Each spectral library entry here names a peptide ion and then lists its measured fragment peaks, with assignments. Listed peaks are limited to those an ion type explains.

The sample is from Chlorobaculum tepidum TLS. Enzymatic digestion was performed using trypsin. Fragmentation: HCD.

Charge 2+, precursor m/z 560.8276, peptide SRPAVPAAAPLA
mz:821.463 int:9999 b9
mz:793.468 int:7006 a9
mz:300.192 int:4301 y3
mz:211.144 int:3371 int. PL
mz:183.149 int:2981 int. PL-CO
mz:750.426 int:2605 b8
mz:375.717 int:1380 b8++
mz:511.299 int:1283 b5
mz:679.389 int:1144 b7
mz:722.431 int:1103 a8
mz:411.236 int:787 b9++
mz:340.198 int:778 b7++
mz:203.139 int:768 y2
mz:483.305 int:652 a5
mz:240.134 int:555 int. PAA
mz:304.680 int:426 b6++
mz:371.229 int:422 y4
mz:311.172 int:404 int. PAAA
mz:282.181 int:345 y3-H2O
mz:227.114 int:333 b2-NH3
mz:459.762 int:290 b10++
mz:244.140 int:273 b2
mz:651.395 int:252 a7
mz:610.356 int:197 y7
mz:494.271 int:171 b5-NH3
mz:412.230 int:140 b4
Confidence: 0.99

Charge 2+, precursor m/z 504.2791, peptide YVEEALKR
mz:745.420 int:9999 y6
mz:235.144 int:7455 a2
mz:616.378 int:2341 y5
mz:844.488 int:1911 y7
mz:487.335 int:1736 y4
mz:263.139 int:1400 b2
mz:364.209 int:1073 y6-H2O++
mz:727.410 int:901 y6-H2O
mz:422.748 int:878 y7++
mz:373.214 int:451 y6++
mz:728.396 int:420 y6-NH3
mz:303.214 int:419 y2
mz:416.298 int:394 y3
mz:201.123 int:278 int. VE-CO
mz:229.118 int:269 int. VE
mz:286.188 int:239 y2-NH3
mz:330.130 int:236 int. EEA
mz:392.183 int:175 b3
mz:259.093 int:166 int. EE
mz:598.368 int:152 y5-H2O
mz:241.082 int:125 int. EE-H2O
mz:429.199 int:120 int. VEEA
mz:470.309 int:111 y4-NH3
mz:299.690 int:107 y5-H2O++
Confidence: 0.99

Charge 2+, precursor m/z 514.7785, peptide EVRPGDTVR
mz:450.256 int:9999 y8++
mz:644.336 int:9192 y6
mz:375.235 int:7183 y3
mz:654.321 int:6121 b6
mz:505.772 int:3914 p-H2O++
mz:201.123 int:3753 a2
mz:385.219 int:2313 b3
mz:755.367 int:2283 b7
mz:322.672 int:1952 y6++
mz:854.434 int:1412 b8
mz:636.312 int:1357 b6-H2O
mz:826.443 int:1342 a8
mz:737.358 int:1293 b7-H2O
mz:211.107 int:1268 b2-H2O
mz:783.414 int:1015 y7-NH3
mz:229.118 int:917 b2
mz:392.209 int:756 y7-NH3++
mz:547.283 int:751 y5
mz:274.187 int:685 y2
mz:626.329 int:670 y6-H2O
mz:400.722 int:595 y7++
mz:368.192 int:550 b3-NH3
mz:270.109 int:528 int. PGD
mz:257.161 int:524 y2-NH3
Confidence: 0.99